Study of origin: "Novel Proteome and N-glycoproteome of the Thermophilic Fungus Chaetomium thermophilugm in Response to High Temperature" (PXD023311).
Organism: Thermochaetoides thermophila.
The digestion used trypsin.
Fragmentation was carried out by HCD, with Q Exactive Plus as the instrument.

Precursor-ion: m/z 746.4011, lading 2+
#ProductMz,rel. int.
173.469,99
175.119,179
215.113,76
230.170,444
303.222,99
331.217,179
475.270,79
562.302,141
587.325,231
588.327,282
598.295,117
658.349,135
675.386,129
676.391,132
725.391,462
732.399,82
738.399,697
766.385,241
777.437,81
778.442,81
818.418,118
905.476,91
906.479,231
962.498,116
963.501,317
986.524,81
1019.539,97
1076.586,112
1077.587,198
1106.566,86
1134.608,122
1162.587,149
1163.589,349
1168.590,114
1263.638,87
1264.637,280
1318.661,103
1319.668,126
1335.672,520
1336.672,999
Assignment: [TMT6plex]-TGSSITEGIGQGR
Certainty: 99%
Other candidates: none
PTMs: a TMT 6/10/11-plex tag on the N-terminus
Chemical formula: C58[13C]4H107N18[15N]O23
Cleavages seen: 7 of 12
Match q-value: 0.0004
Species: Chaetomium thermophilum
Precursor neutral mass: 1490.788 Da
Stretches of unproven order: G2-S3, T6-E7, I9-G12
Peak annotations:
- y1, 175.119
- y6, 587.325
- b1, 331.217
- b3, 475.270
- b4, 562.302
- b5, 675.386
- b7, 905.476
- b8, 962.498
- y2-NH3, 215.113
- a1, 303.222
- tag ion, 230.170